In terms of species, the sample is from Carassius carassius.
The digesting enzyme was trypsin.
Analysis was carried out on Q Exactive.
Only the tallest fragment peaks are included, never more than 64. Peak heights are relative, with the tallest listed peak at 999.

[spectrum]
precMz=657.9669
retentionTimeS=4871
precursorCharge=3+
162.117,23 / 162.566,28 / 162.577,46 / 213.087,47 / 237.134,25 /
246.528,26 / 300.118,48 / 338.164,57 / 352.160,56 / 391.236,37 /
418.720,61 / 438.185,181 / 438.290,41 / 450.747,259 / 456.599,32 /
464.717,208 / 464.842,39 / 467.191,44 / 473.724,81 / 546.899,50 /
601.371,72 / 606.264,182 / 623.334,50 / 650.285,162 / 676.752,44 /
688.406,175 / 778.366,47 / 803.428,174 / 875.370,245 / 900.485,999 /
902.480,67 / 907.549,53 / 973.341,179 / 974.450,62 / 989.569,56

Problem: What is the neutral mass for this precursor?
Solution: The neutral mass is 1970.879 Da, from (m/z − 1.00728) × 3.

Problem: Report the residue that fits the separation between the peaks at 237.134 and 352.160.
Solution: Taking the difference yields 115.026, in agreement with aspartate (D), residue mass 115.027.

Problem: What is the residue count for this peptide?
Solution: 19 amino acid residues.

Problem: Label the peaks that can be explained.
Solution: {"213.087": "internal-PD", "237.134": "b2", "300.118": "internal-PDS", "352.160": "b3", "391.236": "y3", "438.185": "b10-H3PO4^2+", "450.747": "y8^2+", "601.371": "y5", "606.264": "b7-H3PO4", "688.406": "y6", "803.428": "y7", "875.370": "b10-H3PO4", "900.485": "y8", "973.341": "b10"}

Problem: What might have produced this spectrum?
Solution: VHDGGAS[+79.9663]PDGVPDSPILMK
Assignment confidence: 0.99

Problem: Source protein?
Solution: Stromal interaction molecule 1-like isoform X1 (LOC113114907, A0A6P6QWL4, Carassius auratus), residues 698 to 716.

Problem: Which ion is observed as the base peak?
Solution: The peak at m/z 900.485 is assigned to y8, which represents the last 8 residues (PDSPILMK), charge 1+.

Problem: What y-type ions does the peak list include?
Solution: y3, y5, y6, y7 and y8.